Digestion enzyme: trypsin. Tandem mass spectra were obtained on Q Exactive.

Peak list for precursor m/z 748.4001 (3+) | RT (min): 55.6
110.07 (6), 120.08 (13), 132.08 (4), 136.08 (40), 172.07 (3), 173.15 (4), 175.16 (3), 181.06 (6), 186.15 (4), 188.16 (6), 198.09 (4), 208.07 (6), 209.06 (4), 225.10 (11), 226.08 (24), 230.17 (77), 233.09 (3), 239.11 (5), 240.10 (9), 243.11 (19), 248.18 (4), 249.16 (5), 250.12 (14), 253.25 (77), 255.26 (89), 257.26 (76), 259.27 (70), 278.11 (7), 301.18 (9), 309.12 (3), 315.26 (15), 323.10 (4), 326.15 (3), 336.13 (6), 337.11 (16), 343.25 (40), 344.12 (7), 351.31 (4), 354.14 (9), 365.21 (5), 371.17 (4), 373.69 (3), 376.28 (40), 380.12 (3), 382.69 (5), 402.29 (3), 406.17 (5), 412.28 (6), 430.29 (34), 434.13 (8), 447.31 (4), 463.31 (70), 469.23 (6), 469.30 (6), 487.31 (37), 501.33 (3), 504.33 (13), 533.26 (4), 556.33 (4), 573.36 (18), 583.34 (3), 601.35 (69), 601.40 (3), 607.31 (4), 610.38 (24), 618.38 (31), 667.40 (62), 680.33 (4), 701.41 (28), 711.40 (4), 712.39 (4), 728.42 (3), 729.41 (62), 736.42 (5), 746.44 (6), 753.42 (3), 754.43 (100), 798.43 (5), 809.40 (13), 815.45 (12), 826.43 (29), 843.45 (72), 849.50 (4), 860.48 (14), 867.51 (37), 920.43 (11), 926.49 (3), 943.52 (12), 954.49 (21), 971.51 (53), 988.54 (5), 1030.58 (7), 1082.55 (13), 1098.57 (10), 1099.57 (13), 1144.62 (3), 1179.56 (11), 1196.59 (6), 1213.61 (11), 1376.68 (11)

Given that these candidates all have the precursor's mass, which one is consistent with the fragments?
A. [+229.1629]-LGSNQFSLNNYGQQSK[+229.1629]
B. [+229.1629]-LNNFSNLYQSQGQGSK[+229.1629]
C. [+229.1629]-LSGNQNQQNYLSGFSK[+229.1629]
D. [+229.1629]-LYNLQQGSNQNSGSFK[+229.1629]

It's C: [+229.1629]-LSGNQNQQNYLSGFSK[+229.1629].

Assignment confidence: high
Ions assigned: y1 (376.28); y2 (463.31); y3 (610.38); y4 (667.40); y5 (754.43); y6 (867.51); y7 (1030.58); y8 (1144.62); b1 (343.25); b2 (430.29); b3 (487.31); b4 (601.35); b5 (729.41); b6 (843.45); b7 (971.51); b8 (1099.57); b9 (1213.61); b10 (1376.68); y5-H2O (736.42); y6-H2O (849.50); b2-H2O (412.28); b3-H2O (469.30); b4-H2O (583.34); b5-H2O (711.40); b6-NH3 (826.43); b7-NH3 (954.49); b8-NH3 (1082.55); b9-NH3 (1196.59); a1 (315.26); a2 (402.29); a4 (573.36); a5 (701.41); a6 (815.45); a7 (943.52); internal-GN (172.07); internal-NQ (243.11); internal-NY-CO (250.12); internal-NY (278.11); internal-QNQ (371.17); internal-QNY (406.17); imm F (120.08); imm Y (136.08); intact tag (230.17)